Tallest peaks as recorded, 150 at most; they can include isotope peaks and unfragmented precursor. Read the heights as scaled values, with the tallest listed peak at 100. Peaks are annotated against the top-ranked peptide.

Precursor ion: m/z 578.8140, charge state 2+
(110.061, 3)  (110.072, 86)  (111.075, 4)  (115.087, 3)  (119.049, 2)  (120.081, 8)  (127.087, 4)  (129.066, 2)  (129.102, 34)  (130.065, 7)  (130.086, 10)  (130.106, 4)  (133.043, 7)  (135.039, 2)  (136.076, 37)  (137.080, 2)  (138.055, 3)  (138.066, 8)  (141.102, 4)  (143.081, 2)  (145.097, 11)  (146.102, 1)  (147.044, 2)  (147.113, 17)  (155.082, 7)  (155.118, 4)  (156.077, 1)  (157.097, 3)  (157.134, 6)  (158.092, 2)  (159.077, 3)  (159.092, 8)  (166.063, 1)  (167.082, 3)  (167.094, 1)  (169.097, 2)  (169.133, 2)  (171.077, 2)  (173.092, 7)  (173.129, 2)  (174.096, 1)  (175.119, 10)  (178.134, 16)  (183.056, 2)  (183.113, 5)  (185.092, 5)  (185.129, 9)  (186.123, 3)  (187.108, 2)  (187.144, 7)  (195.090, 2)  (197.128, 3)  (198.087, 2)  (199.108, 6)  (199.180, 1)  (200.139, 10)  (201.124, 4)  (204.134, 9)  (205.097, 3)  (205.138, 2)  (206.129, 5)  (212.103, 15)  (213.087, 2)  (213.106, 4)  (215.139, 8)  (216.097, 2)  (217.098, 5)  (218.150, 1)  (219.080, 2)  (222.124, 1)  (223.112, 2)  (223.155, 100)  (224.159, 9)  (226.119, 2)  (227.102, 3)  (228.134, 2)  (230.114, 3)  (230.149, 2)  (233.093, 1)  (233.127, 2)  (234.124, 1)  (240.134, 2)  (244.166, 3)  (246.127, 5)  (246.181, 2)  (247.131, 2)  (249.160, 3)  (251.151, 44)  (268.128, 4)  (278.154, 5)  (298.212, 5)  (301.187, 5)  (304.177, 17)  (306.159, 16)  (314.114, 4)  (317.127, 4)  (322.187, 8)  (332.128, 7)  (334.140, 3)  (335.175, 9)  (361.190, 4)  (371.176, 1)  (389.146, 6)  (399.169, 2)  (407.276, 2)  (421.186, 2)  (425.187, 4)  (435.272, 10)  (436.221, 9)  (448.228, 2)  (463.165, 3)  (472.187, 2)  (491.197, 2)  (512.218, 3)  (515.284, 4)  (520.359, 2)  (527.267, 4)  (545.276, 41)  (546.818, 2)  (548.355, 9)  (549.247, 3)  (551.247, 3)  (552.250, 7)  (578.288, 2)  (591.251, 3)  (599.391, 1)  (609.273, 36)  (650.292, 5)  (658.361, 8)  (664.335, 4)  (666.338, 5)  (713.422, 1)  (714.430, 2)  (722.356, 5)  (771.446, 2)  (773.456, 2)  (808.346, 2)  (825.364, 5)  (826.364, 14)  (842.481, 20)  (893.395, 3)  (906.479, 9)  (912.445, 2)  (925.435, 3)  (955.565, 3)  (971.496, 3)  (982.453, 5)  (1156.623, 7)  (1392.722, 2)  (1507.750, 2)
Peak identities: y1 +K at 147.113; y2 +M at 278.154; y3 +M(ox) at 425.187; y4 +S at 512.218; y5 +P at 609.273; y6 +I at 722.356; y8 +AI at 906.479; b2 +HI at 251.151; b3 +A at 322.187; b4 +I at 435.272; b5 +I at 548.355; y1-18 at 129.102; y1-17 at 130.086; y3-64 at 361.190; y5-64 at 545.276; y6-64 at 658.361; y7-64 at 771.446; y8-64 at 842.481; y9-64 at 955.565; b3-18 at 304.177; b7-18 at 714.430; a2 at 223.155; a4 at 407.276; a5 at 520.359; p-64(2+) at 546.818; p at 1156.623; int(IAI) at 298.212; int(PSM(ox)) at 332.128; int(PSM(ox)M) at 463.165; H immonium at 110.072; H immonium 13C at 111.075; y1-18 13C at 130.106; a2 13C at 224.159
Peptide candidates:
1. HIAIIPSM(ox)MK | very likely, 95%
Modifications: oxidation on M8
Chemical formula: C51H89N13O13S2
Precursor error: -0.8 ppm
Intensity explained: 51%
Bond coverage: 8 of 9
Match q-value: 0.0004
Species: Spodoptera frugiperda
Observed mass: 1155.613 Da

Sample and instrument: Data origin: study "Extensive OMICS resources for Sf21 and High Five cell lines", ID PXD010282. Organisms in this study: Spodoptera frugiperda and Trichoplusia ni. Sample conditions: strain: Sf21; material: cells; extract: tryptic peptides, high pH reversed-phase prefractionated; method: MaxQuant Andromeda peak list, HCD FTMS. Enzymatic digestion was performed using trypsin. Charge deconvolution was applied to those fragments whose charge was readable.